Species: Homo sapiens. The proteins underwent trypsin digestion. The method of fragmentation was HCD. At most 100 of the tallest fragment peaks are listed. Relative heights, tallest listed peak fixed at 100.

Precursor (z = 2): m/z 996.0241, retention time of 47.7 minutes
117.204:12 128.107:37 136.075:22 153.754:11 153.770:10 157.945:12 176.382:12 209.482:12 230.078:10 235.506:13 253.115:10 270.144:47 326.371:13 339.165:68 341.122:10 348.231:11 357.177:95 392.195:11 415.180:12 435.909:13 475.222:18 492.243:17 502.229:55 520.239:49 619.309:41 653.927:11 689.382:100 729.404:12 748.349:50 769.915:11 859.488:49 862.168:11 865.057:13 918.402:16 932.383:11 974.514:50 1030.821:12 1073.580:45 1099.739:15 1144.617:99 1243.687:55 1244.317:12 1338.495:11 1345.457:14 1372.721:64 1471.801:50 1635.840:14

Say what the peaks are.
689.382 -> y6 | 859.488 -> y8 | 974.514 -> y9 | 1073.580 -> y10 | 1144.617 -> y11 | 1243.687 -> y12 | 1372.721 -> y13 | 1471.801 -> y14 | 270.144 -> b2 | 357.177 -> b3 | 520.239 -> b4 | 619.309 -> b5 | 748.349 -> b6 | 253.115 -> b2-NH3 | 339.165 -> b3-H2O | 502.229 -> b4-H2O | 128.107 -> a1 | 492.243 -> a4 | 415.180 -> internal PSET | 136.075 -> imm(Y)

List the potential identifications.
(ac)-INSYVEVAVDGLPSETKK [99%]

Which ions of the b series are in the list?
b2, b3, b4, b5 and b6.

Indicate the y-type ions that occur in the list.
y6, y8, y9, y10, y11, y12, y13 and y14.

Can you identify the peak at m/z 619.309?
That's b5 at m/z 619.309, in other words the first 5 residues (INSYV), charge 1+.

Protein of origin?
NEDD4-like E3 ubiquitin-protein ligase WWP2 (WWP2, O00308), residues 38 to 55.